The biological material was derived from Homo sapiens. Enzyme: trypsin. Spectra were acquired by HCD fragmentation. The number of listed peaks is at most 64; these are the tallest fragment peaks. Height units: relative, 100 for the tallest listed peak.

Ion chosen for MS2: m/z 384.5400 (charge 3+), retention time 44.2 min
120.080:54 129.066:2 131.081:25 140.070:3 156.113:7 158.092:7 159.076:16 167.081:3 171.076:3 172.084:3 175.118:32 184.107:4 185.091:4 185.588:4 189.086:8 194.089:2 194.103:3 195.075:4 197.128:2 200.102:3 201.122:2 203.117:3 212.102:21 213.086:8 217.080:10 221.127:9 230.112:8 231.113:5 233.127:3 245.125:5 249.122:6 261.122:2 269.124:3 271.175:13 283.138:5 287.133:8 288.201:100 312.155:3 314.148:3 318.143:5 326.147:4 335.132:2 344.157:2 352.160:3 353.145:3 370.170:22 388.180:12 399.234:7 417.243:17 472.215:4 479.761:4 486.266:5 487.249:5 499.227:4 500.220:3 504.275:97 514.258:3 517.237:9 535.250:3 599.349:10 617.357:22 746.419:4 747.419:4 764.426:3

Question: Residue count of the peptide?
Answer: Its length is 10 residues.

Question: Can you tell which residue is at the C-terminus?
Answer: Arginine, R.

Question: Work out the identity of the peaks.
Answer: 120.08 = imm(F); 131.08 = a2; 158.09 = y1-NH3; 159.08 = b2; 175.12 = y1; 189.09 = int(SE-CO); 200.10 = int(AQ); 201.12 = int(LS); 212.10 = int(QT-H2O); 217.08 = int(SE); 221.13 = int(TF-CO); 230.11 = int(QT); 231.11 = int(TF-H2O); 249.12 = int(TF); 269.12 = b3-H2O; 271.18 = y2-NH3; 287.13 = b3; 288.20 = y2; 370.17 = b4-H2O; 388.18 = b4; 399.23 = y3-H2O; 417.24 = y3; 486.27 = y4-H2O; 487.25 = y4-NH3; 504.28 = y4; 517.24 = b5-H2O; 535.25 = b5; 599.35 = y5-H2O; 617.36 = y5; 746.42 = y6-H2O; 764.43 = y6

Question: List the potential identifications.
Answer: SAQTFLSEIR
Confidence: 90%

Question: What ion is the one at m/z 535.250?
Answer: The ion observed at m/z 535.250 is b5. It represents the first 5 residues (SAQTF), charge 1+.